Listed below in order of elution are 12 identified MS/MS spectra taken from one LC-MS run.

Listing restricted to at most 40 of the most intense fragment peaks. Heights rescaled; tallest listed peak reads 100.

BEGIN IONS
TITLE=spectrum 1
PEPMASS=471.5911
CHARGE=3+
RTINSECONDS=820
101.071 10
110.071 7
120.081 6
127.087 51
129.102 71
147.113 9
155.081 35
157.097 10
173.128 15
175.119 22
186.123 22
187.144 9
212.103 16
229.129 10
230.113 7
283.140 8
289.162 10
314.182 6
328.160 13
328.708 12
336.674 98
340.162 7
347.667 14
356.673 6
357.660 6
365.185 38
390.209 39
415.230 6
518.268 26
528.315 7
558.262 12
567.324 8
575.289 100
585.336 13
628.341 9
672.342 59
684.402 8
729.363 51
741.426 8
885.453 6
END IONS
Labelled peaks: 175.12 y1, 289.16 y2, 390.21 y3, 518.27 y4, 575.29 y5, 672.34 y6, 336.67 y6^2, 729.36 y7, 365.19 y7^2, 885.45 y9, 186.12 b2, 314.18 b3, 415.23 b4, 528.32 b5, 585.34 b6, 684.40 b7, 741.43 b8, 558.26 y5-NH3, 328.16 y6-NH3^2, 356.67 y7-NH3^2, 567.32 b6-H2O, 127.09 int(GP-CO), 129.10 int(GV-CO), 155.08 int(GP), 157.10 int(GV), 212.10 int(GPG), 230.11 int(QT), 283.14 int(PGQ), 340.16 int(GPGQ), 101.07 immonium Q
Match: GKQTIGVGPGQTNR (confident, 99%)
Modified residues: none; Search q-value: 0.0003; Source protein: Bifunctional purine biosynthesis protein PurH (purH, A3DEU9); Species: Acetivibrio thermocellus

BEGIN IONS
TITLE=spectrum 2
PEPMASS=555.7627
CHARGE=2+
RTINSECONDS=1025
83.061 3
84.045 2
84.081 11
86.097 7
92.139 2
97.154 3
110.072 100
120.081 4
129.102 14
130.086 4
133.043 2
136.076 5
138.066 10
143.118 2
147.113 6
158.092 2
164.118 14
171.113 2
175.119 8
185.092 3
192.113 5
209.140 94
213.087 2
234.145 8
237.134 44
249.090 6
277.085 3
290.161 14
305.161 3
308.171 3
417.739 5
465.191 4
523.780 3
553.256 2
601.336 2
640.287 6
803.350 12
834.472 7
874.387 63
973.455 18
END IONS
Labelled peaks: 175.12 y1, 553.26 y4, 640.29 y5, 803.35 y6, 874.39 y7, 973.46 y8, 237.13 b2, 308.17 b3, 158.09 y1-NH3, 305.16 y2-NH3, 465.19 y3-NH3, 290.16 b3-H2O, 209.14 a2, 143.12 int(VA-CO), 171.11 int(VA), 110.07 immonium H, 120.08 immonium F, 133.04 immonium C(cam), 136.08 immonium Y
Match: HVAYSAC[+57.0215]FR (confident, 99%)
Modified residues: carbamidomethylation on C7; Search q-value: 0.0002; Source protein: Serine--tRNA ligase (serS, A3DI04); Species: Acetivibrio thermocellus

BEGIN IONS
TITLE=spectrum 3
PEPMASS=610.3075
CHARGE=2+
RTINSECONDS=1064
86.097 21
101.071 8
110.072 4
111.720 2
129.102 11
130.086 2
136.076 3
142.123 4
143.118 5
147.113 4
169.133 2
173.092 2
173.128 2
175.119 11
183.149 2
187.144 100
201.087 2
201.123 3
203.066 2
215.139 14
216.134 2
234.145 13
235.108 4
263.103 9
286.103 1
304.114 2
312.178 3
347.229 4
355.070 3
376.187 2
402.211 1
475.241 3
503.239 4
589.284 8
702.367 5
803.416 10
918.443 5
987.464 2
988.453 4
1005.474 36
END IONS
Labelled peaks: 175.12 y1, 312.18 y2, 475.24 y3, 589.28 y4, 702.37 y5, 803.42 y6, 402.21 y6^2, 918.44 y7, 1005.47 y8, 503.24 y8^2, 215.14 b2, 987.46 y8-H2O, 988.45 y8-NH3, 187.14 a2, 173.13 int(IS-CO), 201.12 int(IS), 203.07 int(SD), 286.10 int(SDT-H2O), 304.11 int(SDT), 86.10 immonium L/I, 110.07 immonium H, 136.08 immonium Y
Match: TISDTINYHR (confident, 99%)
Modified residues: none; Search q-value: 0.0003; Source protein: Bifunctional protein GlmU (glmU, A3DIP9); Species: Acetivibrio thermocellus

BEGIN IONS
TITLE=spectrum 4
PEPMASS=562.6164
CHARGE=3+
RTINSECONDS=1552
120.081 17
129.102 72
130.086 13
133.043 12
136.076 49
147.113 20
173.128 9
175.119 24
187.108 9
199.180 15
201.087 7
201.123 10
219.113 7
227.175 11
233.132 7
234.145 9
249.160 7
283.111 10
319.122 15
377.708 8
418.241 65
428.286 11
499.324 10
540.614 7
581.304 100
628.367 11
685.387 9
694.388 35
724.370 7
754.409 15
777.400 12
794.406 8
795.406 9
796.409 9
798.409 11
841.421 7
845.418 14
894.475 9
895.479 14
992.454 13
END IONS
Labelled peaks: 175.12 y1, 418.24 y4, 581.30 y5, 694.39 y6, 841.42 y7, 428.29 b4, 499.32 b5, 628.37 b6, 685.39 b7, 845.42 b8, 992.45 b9, 173.13 int(SI-CO), 187.11 int(SV), 201.09 int(AE), 201.12 int(SI), 133.04 immonium C(cam), 136.08 immonium Y
Match: KSIVAEGC[+57.0215]M[+15.9949]IYGSVR (confident, 99%)
Modified residues: carbamidomethylation on C8 and oxidation on M9; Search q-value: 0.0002; Source protein: Glucose-1-phosphate adenylyltransferase (glgC, A3DK82); Species: Acetivibrio thermocellus

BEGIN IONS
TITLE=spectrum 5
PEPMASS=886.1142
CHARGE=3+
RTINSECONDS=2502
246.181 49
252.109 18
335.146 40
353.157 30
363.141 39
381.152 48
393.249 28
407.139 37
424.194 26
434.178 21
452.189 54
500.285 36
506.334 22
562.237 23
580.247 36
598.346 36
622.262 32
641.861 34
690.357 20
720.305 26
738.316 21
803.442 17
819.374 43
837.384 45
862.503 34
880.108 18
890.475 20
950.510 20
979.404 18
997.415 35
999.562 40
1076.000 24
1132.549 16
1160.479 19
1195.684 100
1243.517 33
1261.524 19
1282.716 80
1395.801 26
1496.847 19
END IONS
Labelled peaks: 246.18 y2, 393.25 y3, 506.33 y4, 862.50 y7, 999.56 y8, 500.29 y8^2, 1195.68 y10, 598.35 y10^2, 1282.72 y11, 641.86 y11^2, 1395.80 y12, 1496.85 y13, 381.15 b4, 452.19 b5, 580.25 b6, 738.32 b8, 837.38 b9, 997.42 b10, 1160.48 b11, 1261.52 b12, 1076.00 b20^2, 1132.55 b21^2, 363.14 b4-H2O, 434.18 b5-H2O, 562.24 b6-H2O, 720.31 b8-H2O, 819.37 b9-H2O, 979.40 b10-H2O, 1243.52 b12-H2O, 622.26 b12-H2O^2, 353.16 a4, 424.19 a5, 880.11 p-H2O^3, 252.11 int(HN), 690.36 int(PVHNLE)
Match: EGGHAQGTVC[+57.0215]YTISPVHNLELFVK (confident, 99%)
Modified residues: carbamidomethylation on C10; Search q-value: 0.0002; Source protein: Conserved carboxylase region (Cthe_0701, A3DDA7); Species: Acetivibrio thermocellus

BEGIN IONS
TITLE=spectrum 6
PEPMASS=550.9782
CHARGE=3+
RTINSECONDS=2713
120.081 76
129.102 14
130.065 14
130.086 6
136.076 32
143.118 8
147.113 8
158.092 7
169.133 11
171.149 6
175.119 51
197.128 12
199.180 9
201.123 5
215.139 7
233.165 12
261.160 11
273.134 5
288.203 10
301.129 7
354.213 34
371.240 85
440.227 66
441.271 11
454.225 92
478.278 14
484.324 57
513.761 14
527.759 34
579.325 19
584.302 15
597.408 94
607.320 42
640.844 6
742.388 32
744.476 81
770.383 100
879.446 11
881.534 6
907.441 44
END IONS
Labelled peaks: 175.12 y1, 371.24 y3, 484.32 y4, 597.41 y5, 744.48 y6, 881.53 y7, 441.27 y7^2, 478.28 b4, 607.32 b5, 770.38 b6, 907.44 b7, 454.23 b7^2, 527.76 b8^2, 584.30 b9^2, 640.84 b10^2, 158.09 y1-NH3, 354.21 y3-NH3, 579.33 a5, 742.39 a6, 879.45 a7, 169.13 int(PV-CO), 197.13 int(PV), 233.17 int(FL-CO), 261.16 int(FL), 273.13 int(YH-CO), 301.13 int(YH), 120.08 immonium F, 136.08 immonium Y
Match: [-17.0265]-QPLREYHFLIPVR (confident, 99%)
Modified residues: cyclisation to pyroglutamate on the N-terminus; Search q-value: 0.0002; Source protein: Glutamate dehydrogenase (gdhA, L7VIT7); Species: Thermoclostridium stercorarium

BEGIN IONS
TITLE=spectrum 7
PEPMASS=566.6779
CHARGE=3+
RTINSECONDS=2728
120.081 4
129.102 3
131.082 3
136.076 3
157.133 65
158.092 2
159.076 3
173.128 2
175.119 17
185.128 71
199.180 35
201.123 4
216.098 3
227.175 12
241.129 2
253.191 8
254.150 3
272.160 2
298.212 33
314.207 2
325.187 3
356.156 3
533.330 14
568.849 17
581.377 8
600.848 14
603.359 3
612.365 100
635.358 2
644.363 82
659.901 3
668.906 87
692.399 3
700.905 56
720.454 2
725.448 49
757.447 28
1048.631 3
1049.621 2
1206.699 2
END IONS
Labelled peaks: 175.12 y1, 600.85 y11^2, 644.36 y12^2, 700.91 y13^2, 757.45 y14^2, 185.13 b2, 298.21 b3, 158.09 y1-NH3, 581.38 y5-CH4SO, 568.85 y11-CH4SO^2, 612.37 y12-CH4SO^2, 635.36 y12-H2O^2, 668.91 y13-CH4SO^2, 692.40 y13-NH3^2, 725.45 y14-CH4SO^2, 157.13 a2, 131.08 int(SA-CO), 159.08 int(SA), 173.13 int(IS-CO), 199.18 int(LI-CO), 201.12 int(IS), 216.10 int(SAG), 227.18 int(LI), 254.15 int(ISA-H2O), 272.16 int(ISA), 314.21 int(IIS)
Match: ALIISAGSALRPLLM[+15.9949]R (fairly confident, 90%)
Modified residues: oxidation on M15; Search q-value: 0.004; Source protein: 6-hydroxymethylpterin diphosphokinase MptE-like domain-containing protein (Cthe_2233, A3DHK6); Species: Acetivibrio thermocellus

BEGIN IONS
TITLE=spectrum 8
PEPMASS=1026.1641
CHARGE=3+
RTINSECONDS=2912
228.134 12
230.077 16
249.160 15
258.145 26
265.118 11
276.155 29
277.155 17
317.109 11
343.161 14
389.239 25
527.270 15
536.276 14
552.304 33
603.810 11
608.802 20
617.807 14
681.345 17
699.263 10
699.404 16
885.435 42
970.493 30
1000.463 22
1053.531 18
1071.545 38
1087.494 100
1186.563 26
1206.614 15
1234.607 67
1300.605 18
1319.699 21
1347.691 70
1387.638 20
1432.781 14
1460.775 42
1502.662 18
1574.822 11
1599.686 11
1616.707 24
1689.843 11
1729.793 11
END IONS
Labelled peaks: 276.16 y2, 389.24 y3, 552.30 y4, 681.35 y5, 885.44 y7, 1000.46 y8, 1087.49 y9, 1186.56 y10, 1300.61 y11, 1387.64 y12, 1502.66 y13, 1616.71 y14, 1729.79 y15, 970.49 b8, 1071.55 b9, 536.28 b9^2, 1234.61 b10, 617.81 b10^2, 1347.69 b11, 1460.78 b12, 1574.82 b13, 1689.84 b14, 258.15 y2-H2O, 1599.69 y14-NH3, 1053.53 b9-H2O, 527.27 b9-H2O^2, 608.80 b10-H2O^2, 1206.61 a10, 1319.70 a11, 1432.78 a12, 228.13 int(VQ), 230.08 int(ND), 249.16 int(YL-CO), 265.12 int(TY), 277.16 int(YL), 317.11 int(NDS), 343.16 int(LND)
Match: TVQNERLETYLLNDSNVSDGFEYIEK (confident, 99%)
Modified residues: none; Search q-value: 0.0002; Source protein: Uncharacterized protein (Cthe_1101, A3DEF4); Species: Acetivibrio thermocellus

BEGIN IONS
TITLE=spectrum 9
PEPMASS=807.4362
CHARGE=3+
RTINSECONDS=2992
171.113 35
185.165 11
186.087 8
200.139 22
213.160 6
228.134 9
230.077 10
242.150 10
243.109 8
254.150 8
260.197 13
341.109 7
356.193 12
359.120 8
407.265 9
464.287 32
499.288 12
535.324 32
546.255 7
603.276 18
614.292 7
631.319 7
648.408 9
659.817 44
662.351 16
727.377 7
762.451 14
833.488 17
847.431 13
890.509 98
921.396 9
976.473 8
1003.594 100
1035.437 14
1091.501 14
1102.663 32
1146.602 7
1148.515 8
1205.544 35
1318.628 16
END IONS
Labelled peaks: 260.20 y2, 407.27 y3, 464.29 y4, 535.32 y5, 648.41 y6, 762.45 y7, 833.49 y8, 890.51 y9, 1003.59 y10, 1102.66 y11, 171.11 b2, 242.15 b3, 499.29 b5, 662.35 b6, 847.43 b8, 976.47 b9, 1091.50 b10, 546.26 b10^2, 1205.54 b11, 603.28 b11^2, 1318.63 b12, 659.82 b12^2, 185.17 int(LV-CO), 186.09 int(GQ), 200.14 int(AK), 213.16 int(LV), 228.13 int(NL), 230.08 int(DN), 243.11 int(GAN), 341.11 int(EDN-H2O), 356.19 int(LGAN), 359.12 int(EDN)
Match: AVAKEYGQEDNLVLGANIAGFLK (confident, 99%)
Modified residues: none; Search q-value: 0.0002; Source protein: Glutamate dehydrogenase (Cthe_0374, A3DCD3); Species: Acetivibrio thermocellus

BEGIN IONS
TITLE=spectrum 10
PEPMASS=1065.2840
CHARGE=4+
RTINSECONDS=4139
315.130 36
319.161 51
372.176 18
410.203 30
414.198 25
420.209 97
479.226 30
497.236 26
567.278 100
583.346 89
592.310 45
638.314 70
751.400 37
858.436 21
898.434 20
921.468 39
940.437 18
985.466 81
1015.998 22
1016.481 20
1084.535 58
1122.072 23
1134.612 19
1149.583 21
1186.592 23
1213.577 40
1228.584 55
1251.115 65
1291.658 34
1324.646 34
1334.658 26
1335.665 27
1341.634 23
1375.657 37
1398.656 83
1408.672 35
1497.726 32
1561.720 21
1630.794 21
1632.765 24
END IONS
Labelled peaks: 319.16 y3, 420.21 y4, 567.28 y5, 638.31 y6, 751.40 y7, 898.43 y8, 985.47 y9, 1084.54 y10, 1213.58 y11, 1341.63 y12, 1398.66 y13, 1497.73 y14, 410.20 b4, 497.24 b5, 1228.58 b11, 1375.66 b12, 1561.72 b14, 1632.77 b15, 1016.00 b19^2, 1122.07 b21^2, 1186.59 b22^2, 1251.12 b23^2, 1324.65 b24^2, 921.47 y9-CH4SO, 1149.58 y11-CH4SO, 1334.66 y13-CH4SO, 479.23 b5-H2O, 592.31 b6-H2O, 315.13 int(GQE), 372.18 int(IEE), 414.20 int(VGQE), 1335.67 y13-CH4SO M+1
Match: [-17.0265]-QAVQSIM[+15.9949]EDKVFGEAGNKVVIEEFLVGQEVSM[+15.9949]LAFTDGK (confident, 99%)
Modified residues: cyclisation to pyroglutamate on the N-terminus, oxidation on M7 and oxidation on M32; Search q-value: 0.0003; Source protein: Phosphoribosylamine--glycine ligase (purD, A3DEU8); Species: Acetivibrio thermocellus

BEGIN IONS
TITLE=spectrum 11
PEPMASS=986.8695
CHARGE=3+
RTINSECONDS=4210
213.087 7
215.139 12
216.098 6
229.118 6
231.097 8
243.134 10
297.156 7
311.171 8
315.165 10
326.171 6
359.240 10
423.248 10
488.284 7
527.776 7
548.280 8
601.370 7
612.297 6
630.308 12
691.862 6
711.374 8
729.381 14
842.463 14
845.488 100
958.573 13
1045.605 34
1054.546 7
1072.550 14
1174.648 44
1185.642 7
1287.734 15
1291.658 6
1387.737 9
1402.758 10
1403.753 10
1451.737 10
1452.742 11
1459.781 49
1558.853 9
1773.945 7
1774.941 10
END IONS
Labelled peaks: 359.24 y3, 488.28 y4, 601.37 y5, 845.49 y7, 423.25 y7^2, 958.57 y8, 1045.61 y9, 1174.65 y10, 1287.73 y11, 1402.76 y12, 1459.78 y13, 1558.85 y14, 1773.95 y17, 315.17 b3, 630.31 b6, 729.38 b7, 842.46 b8, 1072.55 b10, 1185.64 b11, 297.16 b3-H2O, 612.30 b6-H2O, 711.37 b7-H2O, 1054.55 b10-H2O, 527.78 b10-H2O^2, 691.86 b14-H2O^2, 1291.66 b25-H2O^2, 213.09 int(TE-H2O), 215.14 int(IT), 216.10 int(GGT), 229.12 int(DI), 231.10 int(TE), 243.13 int(EI), 1403.75 y12 M+1, 1774.94 y17 M+1
Match: EGKTDVVITEIGGTVGDIESLPFLEAIR (fairly confident, 90%)
Modified residues: none; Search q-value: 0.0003; Source protein: CTP synthase (pyrG, A3DGR3); Species: Acetivibrio thermocellus

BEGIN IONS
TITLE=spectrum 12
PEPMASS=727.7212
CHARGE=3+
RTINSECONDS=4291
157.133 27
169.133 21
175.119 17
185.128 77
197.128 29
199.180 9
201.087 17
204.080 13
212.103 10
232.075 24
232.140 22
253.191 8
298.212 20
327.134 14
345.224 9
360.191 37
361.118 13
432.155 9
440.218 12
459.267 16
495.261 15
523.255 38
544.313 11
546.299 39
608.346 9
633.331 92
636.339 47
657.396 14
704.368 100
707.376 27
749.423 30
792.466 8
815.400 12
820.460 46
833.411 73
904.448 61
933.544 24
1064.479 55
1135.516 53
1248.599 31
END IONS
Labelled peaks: 175.12 y1, 232.14 y2, 345.22 y3, 459.27 y4, 546.30 y5, 633.33 y6, 704.37 y7, 833.41 y8, 904.45 y9, 1064.48 y10, 1135.52 y11, 1248.60 y12, 185.13 b2, 298.21 b3, 657.40 b6, 820.46 b7, 933.54 b8, 815.40 y8-H2O, 157.13 a2, 792.47 a7, 169.13 int(PV-CO), 197.13 int(PV), 201.09 int(AE), 204.08 int(AC[+57.0215]-CO), 232.08 int(AC[+57.0215]), 327.13 int(YY), 360.19 int(PVY), 361.12 int(C[+57.0215]AE), 432.16 int(AC[+57.0215]AE), 440.22 int(YYI), 523.26 int(PVYY), 636.34 int(PVYYI), 749.42 int(PVYYII)
Match: LALPVYYIIAC[+57.0215]AEASSNLGR (confident, 99%)
Modified residues: carbamidomethylation on C11; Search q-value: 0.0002

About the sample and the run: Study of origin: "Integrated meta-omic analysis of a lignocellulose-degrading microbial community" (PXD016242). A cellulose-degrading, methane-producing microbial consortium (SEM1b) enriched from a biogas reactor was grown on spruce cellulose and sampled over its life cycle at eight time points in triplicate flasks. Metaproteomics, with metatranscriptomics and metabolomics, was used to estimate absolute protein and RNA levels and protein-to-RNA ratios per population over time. Cleavage enzyme: trypsin. Tandem mass spectra were obtained on Q Exactive by means of HCD fragmentation.